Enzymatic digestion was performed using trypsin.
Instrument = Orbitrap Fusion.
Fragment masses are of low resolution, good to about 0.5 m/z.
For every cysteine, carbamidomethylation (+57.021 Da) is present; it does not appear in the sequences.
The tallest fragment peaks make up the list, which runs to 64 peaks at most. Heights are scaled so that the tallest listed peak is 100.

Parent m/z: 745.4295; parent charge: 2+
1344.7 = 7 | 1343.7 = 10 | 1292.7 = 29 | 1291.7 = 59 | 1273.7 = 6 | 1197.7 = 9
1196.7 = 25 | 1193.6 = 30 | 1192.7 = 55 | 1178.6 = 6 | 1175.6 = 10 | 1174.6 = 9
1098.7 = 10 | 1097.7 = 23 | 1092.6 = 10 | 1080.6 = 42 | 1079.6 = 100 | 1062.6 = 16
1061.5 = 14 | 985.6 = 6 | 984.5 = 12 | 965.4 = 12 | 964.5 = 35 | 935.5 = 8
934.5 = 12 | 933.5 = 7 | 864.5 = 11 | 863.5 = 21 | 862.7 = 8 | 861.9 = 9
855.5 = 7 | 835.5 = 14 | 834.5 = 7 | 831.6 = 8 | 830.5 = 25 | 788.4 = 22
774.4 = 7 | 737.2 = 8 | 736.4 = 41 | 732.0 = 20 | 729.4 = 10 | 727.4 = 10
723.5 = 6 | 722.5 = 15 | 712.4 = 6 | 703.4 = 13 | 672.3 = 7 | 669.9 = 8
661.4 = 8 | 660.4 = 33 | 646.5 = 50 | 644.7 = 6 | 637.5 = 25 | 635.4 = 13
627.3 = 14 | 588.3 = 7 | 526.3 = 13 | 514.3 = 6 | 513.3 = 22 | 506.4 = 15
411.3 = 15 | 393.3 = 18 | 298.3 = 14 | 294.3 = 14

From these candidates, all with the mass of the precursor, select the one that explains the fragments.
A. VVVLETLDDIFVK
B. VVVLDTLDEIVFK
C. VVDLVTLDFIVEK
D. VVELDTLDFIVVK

Answer: B
b and y ion matches: 12 for A, 19 for B, 9 for C and 4 for D.

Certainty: 99%
Peaks accounted for:
294.3  y2 +FK
506.4  y4 +IV
635.4  y5 +E
863.5  y7 +LD
964.5  y8 +T
1079.6  y9 +D
1192.7  y10 +L
1291.7  y11 +V
646.5  y11(2+)
298.3  b3 +VVV
411.3  b4 +L
526.3  b5 +D
627.3  b6 +T
855.5  b8 +LD
984.5  b9 +E
1097.7  b10 +I
1196.7  b11 +V
1343.7  b12 +F
1062.6  y9-17
1174.6  y10-18
1175.6  y10-17
1273.7  y11-18
637.5  y11-18(2+)
722.5  b7-18
1178.6  b11-18
712.4  a7
393.3  y3 or b4-18
736.4  p-18(2+)
864.5  y7 iso1
965.4  y8 iso1
985.6  b9 iso1
1080.6  y9 iso1
1098.7  b10 iso1
1193.6  y10 iso1
1197.7  b11 iso1
1292.7  y11 iso1
1344.7  b12 iso1